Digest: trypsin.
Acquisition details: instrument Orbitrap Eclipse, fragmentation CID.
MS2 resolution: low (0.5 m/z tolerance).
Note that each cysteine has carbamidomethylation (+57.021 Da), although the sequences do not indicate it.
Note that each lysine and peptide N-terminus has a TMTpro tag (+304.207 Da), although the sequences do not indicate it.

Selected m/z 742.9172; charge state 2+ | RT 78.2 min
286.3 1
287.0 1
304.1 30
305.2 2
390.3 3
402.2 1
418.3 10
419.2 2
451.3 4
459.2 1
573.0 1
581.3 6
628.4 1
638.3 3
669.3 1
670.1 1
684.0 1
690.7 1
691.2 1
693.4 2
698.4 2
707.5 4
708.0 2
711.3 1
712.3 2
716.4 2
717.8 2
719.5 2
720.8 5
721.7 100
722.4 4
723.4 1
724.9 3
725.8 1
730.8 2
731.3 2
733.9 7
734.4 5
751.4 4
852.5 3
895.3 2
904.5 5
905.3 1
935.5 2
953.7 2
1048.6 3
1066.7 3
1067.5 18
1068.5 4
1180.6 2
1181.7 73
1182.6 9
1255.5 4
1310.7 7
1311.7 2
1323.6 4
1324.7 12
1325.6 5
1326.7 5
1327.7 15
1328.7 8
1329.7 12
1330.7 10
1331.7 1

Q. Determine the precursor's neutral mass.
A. 1483.820 Da; that is (m/z − 1.00728) times 2.

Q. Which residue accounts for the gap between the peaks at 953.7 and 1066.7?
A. Gap 113.0: leucine or isoleucine (L/I), residue mass 113.1.

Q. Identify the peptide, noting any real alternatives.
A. LYGLTTLDER
Conf.: near certain, 99%
Other possibilities: none

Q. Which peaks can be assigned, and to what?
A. 304.1 y2; 904.5 y8; 1067.5 y9; 418.3 b1; 581.3 b2; 638.3 b3; 751.4 b4; 852.5 b5; 953.7 b6; 1066.7 b7; 1181.7 b8; 1310.7 b9; 716.4 y6-H2O; 935.5 b6-H2O; 1048.6 b7-H2O; 390.3 a1; 733.9 parent-H2O^2+; 1068.5 y9 isotope; 1182.6 b8 isotope; 1311.7 b9 isotope

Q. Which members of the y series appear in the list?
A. y2, y8 and y9.

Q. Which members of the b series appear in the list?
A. b1, b2, b3, b4, b5, b6, b7, b8 and b9.